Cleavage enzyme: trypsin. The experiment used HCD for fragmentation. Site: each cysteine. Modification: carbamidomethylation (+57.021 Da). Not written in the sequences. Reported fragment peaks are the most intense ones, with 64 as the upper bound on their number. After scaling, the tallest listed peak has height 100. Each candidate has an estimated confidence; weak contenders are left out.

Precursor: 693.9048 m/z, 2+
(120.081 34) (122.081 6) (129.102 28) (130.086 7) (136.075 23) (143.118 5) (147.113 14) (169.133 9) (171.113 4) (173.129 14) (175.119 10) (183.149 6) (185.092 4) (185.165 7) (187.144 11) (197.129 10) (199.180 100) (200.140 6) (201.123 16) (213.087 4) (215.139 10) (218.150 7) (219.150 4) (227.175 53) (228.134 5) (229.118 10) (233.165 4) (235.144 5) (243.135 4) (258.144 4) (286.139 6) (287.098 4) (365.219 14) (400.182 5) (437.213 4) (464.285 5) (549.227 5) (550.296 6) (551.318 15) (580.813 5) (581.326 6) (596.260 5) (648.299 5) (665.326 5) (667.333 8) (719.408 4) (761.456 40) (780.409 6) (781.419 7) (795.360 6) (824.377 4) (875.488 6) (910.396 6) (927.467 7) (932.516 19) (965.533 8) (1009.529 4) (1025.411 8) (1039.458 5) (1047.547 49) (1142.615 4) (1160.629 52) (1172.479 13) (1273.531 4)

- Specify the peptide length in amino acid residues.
  It contains 13 residues.

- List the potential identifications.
  LIIN(deam)GNPISVFAK (prob. 99%)

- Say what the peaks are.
  120.081 = Imm-F, 129.102 = y1-H2O, 130.086 = y1-NH3, 147.113 = y1, 199.180 = a2, 200.140 = y2-H2O, 201.123 = y2-NH3, 218.150 = y2, 227.175 = b2, 229.118 = internal-IN(deam), 286.139 = internal-IN(deam)G, 287.098 = internal-N(deam)GN, 365.219 = y3, 400.182 = internal-IN(deam)GN, 464.285 = y4, 551.318 = y5, 580.813 = y11++, 761.456 = y7, 875.488 = y8, 932.516 = y9, 1047.547 = y10, 1142.615 = y11-H2O, 1160.629 = y11

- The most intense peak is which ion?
  m/z 199.180 represents a2, namely the first 2 residues (LI), charge 1+, minus CO.

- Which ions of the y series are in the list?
  y1, y2, y3, y4, y5, y7, y8, y9, y10 and y11.

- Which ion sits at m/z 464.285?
  Peak at m/z 464.285, assigned y4: the last 4 residues (VFAK), charge 1+.

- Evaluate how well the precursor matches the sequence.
  Error +2.3 ppm vs. calculated m/z 693.9032.